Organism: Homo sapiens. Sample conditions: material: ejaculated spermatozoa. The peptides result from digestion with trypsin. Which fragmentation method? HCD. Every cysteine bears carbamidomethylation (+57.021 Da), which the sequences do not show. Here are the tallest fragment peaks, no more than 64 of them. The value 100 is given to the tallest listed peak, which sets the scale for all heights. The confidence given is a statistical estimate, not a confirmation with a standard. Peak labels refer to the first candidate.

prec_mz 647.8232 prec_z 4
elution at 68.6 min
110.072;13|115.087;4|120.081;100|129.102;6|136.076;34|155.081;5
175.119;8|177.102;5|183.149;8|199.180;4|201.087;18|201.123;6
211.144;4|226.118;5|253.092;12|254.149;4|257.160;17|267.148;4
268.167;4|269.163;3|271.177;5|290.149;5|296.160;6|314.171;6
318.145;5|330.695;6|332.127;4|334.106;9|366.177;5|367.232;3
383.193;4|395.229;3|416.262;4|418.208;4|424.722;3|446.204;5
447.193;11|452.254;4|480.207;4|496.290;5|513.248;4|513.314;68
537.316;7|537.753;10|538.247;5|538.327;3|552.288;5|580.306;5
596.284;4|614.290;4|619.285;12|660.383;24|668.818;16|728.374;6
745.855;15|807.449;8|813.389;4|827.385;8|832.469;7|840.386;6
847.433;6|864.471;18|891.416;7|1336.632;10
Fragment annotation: imm F (120.081), y4 (513.314), imm Y (136.076), y5 (660.383), y7 (864.471), y4^2+ (257.160), b11^2+ (668.818), b13^2+ (745.855), imm H (110.072), b10^2+ (619.285), b2 (253.092), b9^2+ (537.753), b11 (1336.632), y1 (175.119), b14^2+ (827.385), y6 (807.449), b16^2+ (891.416), y5^2+ (330.695), b7 (840.386), y4-17 (496.290), PQ internal (226.118), PG internal (155.081), y2-17 (271.177), PGY internal (318.145), b3 (366.177), PGYAG internal (446.204), b5 (614.290), b5-18 (596.284), VPG internal (254.149), y3 (416.262), b4 (513.248)
Proposed peptides: {"HDLFTPEPHYVPGYAGFFPQLR": 0.99}
Monoisotopic mass: 2587.2648 Da
Error: -0.4 ppm
Bond coverage: 16 of 21
Residues whose order the peaks leave open: H1-D2, P6-E7, P8-H9, P12-G13, Q20-L21